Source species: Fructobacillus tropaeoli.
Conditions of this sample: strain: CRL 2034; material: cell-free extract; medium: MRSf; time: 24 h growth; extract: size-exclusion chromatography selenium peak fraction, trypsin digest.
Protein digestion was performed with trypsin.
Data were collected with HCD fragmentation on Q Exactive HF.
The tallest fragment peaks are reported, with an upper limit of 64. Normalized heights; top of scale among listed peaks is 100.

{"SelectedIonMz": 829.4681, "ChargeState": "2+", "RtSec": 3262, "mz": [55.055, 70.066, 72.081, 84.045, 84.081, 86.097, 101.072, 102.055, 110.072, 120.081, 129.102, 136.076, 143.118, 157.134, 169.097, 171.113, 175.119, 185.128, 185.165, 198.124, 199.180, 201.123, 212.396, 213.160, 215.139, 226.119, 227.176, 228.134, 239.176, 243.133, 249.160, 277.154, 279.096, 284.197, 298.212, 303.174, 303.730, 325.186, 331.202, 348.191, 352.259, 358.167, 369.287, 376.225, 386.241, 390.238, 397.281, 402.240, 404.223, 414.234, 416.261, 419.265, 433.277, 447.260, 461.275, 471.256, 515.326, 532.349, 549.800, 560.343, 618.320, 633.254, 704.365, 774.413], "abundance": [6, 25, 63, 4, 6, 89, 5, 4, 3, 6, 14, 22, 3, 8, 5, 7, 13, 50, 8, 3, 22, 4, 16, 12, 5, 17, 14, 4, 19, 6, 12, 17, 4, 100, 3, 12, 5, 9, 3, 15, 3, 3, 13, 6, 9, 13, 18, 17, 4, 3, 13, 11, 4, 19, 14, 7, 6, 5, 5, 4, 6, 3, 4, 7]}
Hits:
  IAVLYPQVGVSDIQR: secure
Intensity explained: 69% | Bond coverage: 9 of 14 | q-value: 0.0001
Marked peaks:
- 70.07: P immonium
- 72.08: V immonium
- 84.05: Q-NH3 immonium
- 86.10: L/I immonium
- 101.07: Q immonium
- 136.08: Y immonium
- 143.12: internal AV-CO
- 157.13: a2
- 171.11: internal AV
- 175.12: y1
- 185.13: b2
- 185.17: internal VL-CO
- 198.12: internal PQ-CO
- 213.16: internal VL
- 226.12: internal PQ
- 228.13: internal QV
- 249.16: internal LY-CO
- 277.15: internal LY
- 284.20: b3
- 303.17: y2
- 325.19: internal PQV
- 369.29: a4
- 376.23: internal VLY
- 397.28: b4
- 416.26: y3
- 447.26: internal AVLY
- 532.35: a5
- 549.80: y10^2
- 560.34: b5
- 618.32: y5
- 774.41: y7